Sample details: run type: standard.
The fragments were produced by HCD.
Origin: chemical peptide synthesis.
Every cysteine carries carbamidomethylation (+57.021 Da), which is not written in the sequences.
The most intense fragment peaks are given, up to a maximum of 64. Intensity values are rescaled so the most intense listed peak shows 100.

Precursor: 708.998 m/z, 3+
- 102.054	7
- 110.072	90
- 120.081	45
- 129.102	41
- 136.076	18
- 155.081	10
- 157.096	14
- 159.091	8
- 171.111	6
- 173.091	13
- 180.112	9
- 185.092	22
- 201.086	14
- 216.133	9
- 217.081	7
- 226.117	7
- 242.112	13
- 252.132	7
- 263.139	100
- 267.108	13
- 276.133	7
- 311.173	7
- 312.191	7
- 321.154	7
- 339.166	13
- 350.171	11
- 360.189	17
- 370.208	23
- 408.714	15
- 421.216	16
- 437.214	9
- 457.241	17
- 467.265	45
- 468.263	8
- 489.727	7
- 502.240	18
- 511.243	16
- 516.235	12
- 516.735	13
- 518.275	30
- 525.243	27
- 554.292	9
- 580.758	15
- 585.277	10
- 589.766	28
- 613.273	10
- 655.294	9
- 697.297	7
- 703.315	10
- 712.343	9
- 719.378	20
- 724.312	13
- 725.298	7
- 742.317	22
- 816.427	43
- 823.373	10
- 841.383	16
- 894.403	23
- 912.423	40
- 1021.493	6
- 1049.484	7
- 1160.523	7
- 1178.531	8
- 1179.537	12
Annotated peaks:
263.139,y2 +PF
350.171,y3 +S
719.378,y7
360.189,y7²⁺
816.427,y8 +P
408.714,y8²⁺
201.086,b2 +EA
613.273,b5 +FQH
742.317,b6 +E
841.383,b7 +V
912.423,b8 +A
1049.484,b9 +H
525.243,b9²⁺
1178.531,b10 +E
589.766,b10²⁺
655.294,b11²⁺ +M
724.312,b6-H2O
725.298,b6-NH3
823.373,b7-H2O
894.403,b8-H2O
516.235,b9-H2O²⁺
516.735,b9-NH3²⁺
1160.523,b10-H2O
580.758,b10-H2O²⁺
102.054,a1
173.091,a2
585.277,a5
1021.493,a9
703.315,precursor-NH3³⁺
155.081,internal PG
157.096,internal SP-CO
171.111,internal VA
185.092,internal SP
216.133,internal SK
242.112,internal PGS
252.132,internal PPG
267.108,internal HE
276.133,internal FQ
339.166,internal PPGS
370.208,internal PGSK
437.214,internal HEVA
457.241,internal PGSKS
467.265,internal PPGSK
554.292,internal PPGSKS
110.072,imm. H
120.081,imm. F
1179.537,b10 M+1
Leading candidate: EAFQHEVAHEMPPGSKSPF, 0.99
Calculated monoisotopic mass: 2123.9735 Da | Explained intensity: 80% | Bonds covered: 11 of 18 | Observed mass: 2123.972 Da | Residues whose order the peaks leave open: E1-A2, F3-H5, P13-K16, P18-F19